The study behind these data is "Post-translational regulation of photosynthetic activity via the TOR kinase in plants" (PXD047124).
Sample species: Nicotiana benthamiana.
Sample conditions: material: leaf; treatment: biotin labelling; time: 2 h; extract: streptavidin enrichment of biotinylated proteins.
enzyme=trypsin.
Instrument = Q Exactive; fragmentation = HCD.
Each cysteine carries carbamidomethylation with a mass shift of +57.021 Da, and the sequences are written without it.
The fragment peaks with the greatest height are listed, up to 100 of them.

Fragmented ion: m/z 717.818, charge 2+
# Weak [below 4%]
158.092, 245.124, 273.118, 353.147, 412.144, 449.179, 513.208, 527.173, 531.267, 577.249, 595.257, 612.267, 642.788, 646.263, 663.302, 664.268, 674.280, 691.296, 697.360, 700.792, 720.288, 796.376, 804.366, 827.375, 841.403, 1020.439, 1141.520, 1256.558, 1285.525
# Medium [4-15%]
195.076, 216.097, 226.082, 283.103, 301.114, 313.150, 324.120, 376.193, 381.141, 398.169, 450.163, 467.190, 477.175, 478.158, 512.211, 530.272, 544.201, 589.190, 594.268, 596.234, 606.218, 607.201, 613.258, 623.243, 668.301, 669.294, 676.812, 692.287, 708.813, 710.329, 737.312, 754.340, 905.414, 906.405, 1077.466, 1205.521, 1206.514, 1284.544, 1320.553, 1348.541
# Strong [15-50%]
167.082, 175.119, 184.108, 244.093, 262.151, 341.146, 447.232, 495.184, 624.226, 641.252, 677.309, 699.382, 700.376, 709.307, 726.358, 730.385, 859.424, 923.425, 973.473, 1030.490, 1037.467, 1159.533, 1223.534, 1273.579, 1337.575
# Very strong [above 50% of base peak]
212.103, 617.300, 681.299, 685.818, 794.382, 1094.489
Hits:
1) PNEGNEISM[+15.9949]ANSR: 0.99
Backbone bonds with an ion: 12 of 12
Measured neutral mass: 1433.621 Da
Identified fragments: y1+ (175.12) | y2+ (262.15) | y3+ (376.19) | y4+ (447.23) | y5+ (594.27) | y6+ (681.30) | y7+ (794.38) | y8+ (923.43) | y9+ (1037.47) | y10+ (1094.49) | y11+ (1223.53) | y11++ (612.27) | y12+ (1337.58) | y12++ (669.29) | b2+ (212.10) | b3+ (341.15) | b4+ (398.17) | b5+ (512.21) | b6+ (641.25) | b7+ (754.34) | y1-NH3+ (158.09) | y2-NH3+ (245.12) | y5-CH4SO+ (530.27) | y6-CH4SO+ (617.30) | y6-NH3+ (664.27) | y7-CH4SO+ (730.39) | y8-CH4SO+ (859.42) | y8-H2O+ (905.41) | y8-NH3+ (906.41) | y9-CH4SO+ (973.47) | y9-NH3+ (1020.44) | y10-CH4SO+ (1030.49) | y10-NH3+ (1077.47) | y11-CH4SO+ (1159.53) | y11-H2O+ (1205.52) | y11-NH3+ (1206.51) | y12-CH4SO+ (1273.58) | y12-NH3+ (1320.55) | b2-NH3+ (195.08) | b3-NH3+ (324.12) | b4-NH3+ (381.14) | b5-NH3+ (495.18) | b6-H2O+ (623.24) | b6-NH3+ (624.23) | b7-NH3+ (737.31) | a2+ (184.11) | a3+ (313.15) | a6+ (613.26) | precursor-CH4SO++ (685.82) | precursor-H2O++ (708.81) | precursor-NH3++ (709.31) | internal NE-CO (216.10) | internal NE-H2O (226.08) | internal NE (244.09) | internal ANS (273.12) | internal NEG-H2O (283.10) | internal NEG (301.11)